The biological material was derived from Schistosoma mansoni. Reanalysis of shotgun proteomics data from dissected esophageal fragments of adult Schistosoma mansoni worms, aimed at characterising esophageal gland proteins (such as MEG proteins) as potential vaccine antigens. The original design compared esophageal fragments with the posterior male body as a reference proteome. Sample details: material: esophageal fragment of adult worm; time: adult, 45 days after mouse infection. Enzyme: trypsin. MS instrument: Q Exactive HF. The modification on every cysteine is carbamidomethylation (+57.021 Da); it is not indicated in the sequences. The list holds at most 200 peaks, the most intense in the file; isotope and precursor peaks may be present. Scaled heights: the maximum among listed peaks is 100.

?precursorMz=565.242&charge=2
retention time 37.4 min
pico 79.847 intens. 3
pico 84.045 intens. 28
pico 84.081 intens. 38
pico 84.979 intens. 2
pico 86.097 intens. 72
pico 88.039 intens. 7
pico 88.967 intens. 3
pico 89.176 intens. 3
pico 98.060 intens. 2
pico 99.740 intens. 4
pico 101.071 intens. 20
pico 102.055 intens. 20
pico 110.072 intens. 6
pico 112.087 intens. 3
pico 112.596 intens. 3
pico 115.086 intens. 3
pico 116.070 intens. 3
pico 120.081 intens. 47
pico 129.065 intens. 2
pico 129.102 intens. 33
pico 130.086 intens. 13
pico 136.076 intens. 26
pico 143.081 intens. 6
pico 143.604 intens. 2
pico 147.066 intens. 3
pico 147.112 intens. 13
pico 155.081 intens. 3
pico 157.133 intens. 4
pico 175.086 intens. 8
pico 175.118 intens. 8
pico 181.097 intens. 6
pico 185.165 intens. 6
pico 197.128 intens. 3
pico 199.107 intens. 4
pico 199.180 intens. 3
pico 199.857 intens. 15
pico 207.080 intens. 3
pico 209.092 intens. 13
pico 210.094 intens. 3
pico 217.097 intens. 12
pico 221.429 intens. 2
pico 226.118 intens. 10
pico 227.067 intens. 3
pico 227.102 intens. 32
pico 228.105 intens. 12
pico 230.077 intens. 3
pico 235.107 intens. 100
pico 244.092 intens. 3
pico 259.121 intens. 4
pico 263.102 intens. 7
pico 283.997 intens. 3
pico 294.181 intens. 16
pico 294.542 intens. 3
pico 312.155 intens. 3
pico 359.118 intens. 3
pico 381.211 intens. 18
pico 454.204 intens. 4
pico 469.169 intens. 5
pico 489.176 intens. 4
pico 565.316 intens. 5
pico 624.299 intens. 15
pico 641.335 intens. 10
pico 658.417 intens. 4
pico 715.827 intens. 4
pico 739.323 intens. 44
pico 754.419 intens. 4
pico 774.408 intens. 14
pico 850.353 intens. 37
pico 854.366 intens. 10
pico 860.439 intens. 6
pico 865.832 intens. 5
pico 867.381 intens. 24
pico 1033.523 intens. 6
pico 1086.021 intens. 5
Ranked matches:
1) DFQDNESFK: very high
Molecular formula: C49H68N12O19; Matched intensity: 55%; Cleavages seen: 6 of 8; From protein: Tetraspanin (G4VS95); Organism: Schistosoma mansoni; Precursor neutral mass: 1128.469 Da
Assignments: 235.107: a2+; 120.081: immonium F; 739.323: y6+; 84.081: immonium K-NH3; 850.353: y7-NH3+; 129.102: y1-H2O+; 84.045: immonium E-H2O; 867.381: y7+; 101.071: immonium Q; 102.055: immonium E; 381.211: y3+; 294.181: y2+; 624.299: y5+; 130.086: y1-NH3+; 147.112: y1+; 263.102: b2+; 88.039: a1+; 359.118: internal DNE